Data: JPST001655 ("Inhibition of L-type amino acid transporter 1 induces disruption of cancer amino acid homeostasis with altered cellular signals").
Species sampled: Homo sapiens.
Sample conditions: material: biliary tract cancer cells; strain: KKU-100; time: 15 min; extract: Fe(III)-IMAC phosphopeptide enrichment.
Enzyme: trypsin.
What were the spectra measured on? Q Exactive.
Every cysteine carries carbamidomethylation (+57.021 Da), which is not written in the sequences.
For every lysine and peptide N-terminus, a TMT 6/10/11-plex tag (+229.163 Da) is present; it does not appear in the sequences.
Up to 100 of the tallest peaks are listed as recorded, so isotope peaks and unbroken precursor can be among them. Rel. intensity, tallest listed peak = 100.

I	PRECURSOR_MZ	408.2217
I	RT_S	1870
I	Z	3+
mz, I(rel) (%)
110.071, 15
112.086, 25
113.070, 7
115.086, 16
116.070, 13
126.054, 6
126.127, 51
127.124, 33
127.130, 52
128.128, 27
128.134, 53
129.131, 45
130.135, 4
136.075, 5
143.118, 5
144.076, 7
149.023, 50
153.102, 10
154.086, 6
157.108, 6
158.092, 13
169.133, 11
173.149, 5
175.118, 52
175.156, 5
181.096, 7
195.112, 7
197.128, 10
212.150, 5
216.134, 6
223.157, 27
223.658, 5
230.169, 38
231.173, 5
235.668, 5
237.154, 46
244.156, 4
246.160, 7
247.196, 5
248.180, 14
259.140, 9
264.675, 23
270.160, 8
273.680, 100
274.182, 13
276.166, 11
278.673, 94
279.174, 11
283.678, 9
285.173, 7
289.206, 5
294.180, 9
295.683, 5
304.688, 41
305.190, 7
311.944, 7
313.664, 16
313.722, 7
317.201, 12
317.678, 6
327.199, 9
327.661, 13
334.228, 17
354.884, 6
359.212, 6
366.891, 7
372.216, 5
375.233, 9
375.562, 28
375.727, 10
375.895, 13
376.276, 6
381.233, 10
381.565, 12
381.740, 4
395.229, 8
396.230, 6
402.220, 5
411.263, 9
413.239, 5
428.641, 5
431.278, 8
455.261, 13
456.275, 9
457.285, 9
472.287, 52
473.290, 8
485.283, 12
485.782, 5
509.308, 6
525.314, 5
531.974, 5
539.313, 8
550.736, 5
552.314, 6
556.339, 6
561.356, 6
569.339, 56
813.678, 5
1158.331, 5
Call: SRT(+79.97)PPVTR
Match probability: 0.99
PTMs: phosphorylation on T3
Elemental formula: C46[13C]4H89N15[15N]O17P
Error: -0.1 ppm
Intensity explained: 56%
Bond coverage: 7 of 7
Protein: Serine/arginine repetitive matrix protein 2 (SRRM2, Q9UQ35)
Explained peaks:
  112.086 imm R-NH3
  126.127 tag reporter
  127.124 tag reporter
  127.130 tag reporter
  128.128 tag reporter
  128.134 tag reporter
  129.131 tag reporter
  130.135 tag reporter
  157.108 y1-H2O
  158.092 y1-NH3
  175.118 y1
  230.169 tag ion
  231.173 tag ion isotope
  237.154 b2^2+
  259.140 y2-NH3
  276.166 y2
  278.673 b3-H3PO4^2+
  279.174 b3-H3PO4^2+ isotope
  285.173 y5^2+
  289.206 a1
  294.180 int. PPV
  317.201 b1
  327.199 b4-H3PO4^2+
  327.661 b3^2+
  375.233 y3
  375.562 precursor-H3PO4^3+
  375.727 b5-H3PO4^2+
  375.895 precursor-H3PO4^3+ isotope
  395.229 int. PPVT
  402.220 precursor-H2O^3+
  455.261 y4-NH3
  456.275 b2-NH3
  472.287 y4
  473.290 y4 isotope
  552.314 y5-NH3
  556.339 b3-H3PO4
  569.339 y5